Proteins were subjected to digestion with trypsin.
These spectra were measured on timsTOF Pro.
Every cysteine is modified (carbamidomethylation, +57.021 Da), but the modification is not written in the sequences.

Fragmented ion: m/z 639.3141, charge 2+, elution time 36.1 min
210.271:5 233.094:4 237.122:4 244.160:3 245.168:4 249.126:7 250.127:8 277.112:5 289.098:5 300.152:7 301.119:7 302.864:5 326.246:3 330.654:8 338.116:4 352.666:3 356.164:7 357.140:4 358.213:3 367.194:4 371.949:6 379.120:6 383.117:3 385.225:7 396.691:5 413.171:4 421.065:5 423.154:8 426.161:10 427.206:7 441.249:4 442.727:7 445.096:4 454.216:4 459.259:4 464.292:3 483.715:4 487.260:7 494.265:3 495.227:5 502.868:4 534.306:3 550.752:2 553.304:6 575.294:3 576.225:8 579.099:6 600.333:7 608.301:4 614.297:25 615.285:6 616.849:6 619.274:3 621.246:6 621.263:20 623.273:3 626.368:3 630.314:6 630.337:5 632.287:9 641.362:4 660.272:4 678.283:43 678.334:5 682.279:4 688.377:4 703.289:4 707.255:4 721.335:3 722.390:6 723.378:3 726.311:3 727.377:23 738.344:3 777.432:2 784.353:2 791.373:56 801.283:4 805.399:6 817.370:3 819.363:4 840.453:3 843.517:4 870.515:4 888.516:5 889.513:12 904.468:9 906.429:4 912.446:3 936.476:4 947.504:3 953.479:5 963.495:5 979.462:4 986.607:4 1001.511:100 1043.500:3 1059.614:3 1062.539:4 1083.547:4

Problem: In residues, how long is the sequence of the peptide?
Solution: Peptide length = 11 residues.

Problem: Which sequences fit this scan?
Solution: EFPILGPDSM(ox)R
Est. probability: 99%
Lower-ranked matches: none in contention

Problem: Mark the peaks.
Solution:
m/z 621.26: y5
m/z 678.28: y6
m/z 791.37: y7
m/z 904.47: y8
m/z 1001.51: y9
m/z 487.26: b4
m/z 600.33: b5
m/z 660.27: y6-H2O
m/z 727.38: y7-CH4SO
m/z 840.45: y8-CH4SO
m/z 356.16: b3-H2O
m/z 249.13: a2
m/z 459.26: a4
m/z 630.31: parent-H2O++
m/z 357.14: int(GPDS)
m/z 358.21: int(FPI)

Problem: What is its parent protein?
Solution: Outer membrane protein, hypothetical (BruAb1_0920, Q57DK0), residues 146 to 156.

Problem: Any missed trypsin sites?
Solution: None.

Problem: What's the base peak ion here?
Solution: The ion at m/z 1001.511 is y9, corresponding to the last 9 residues (PILGPDSMR), charge 1+.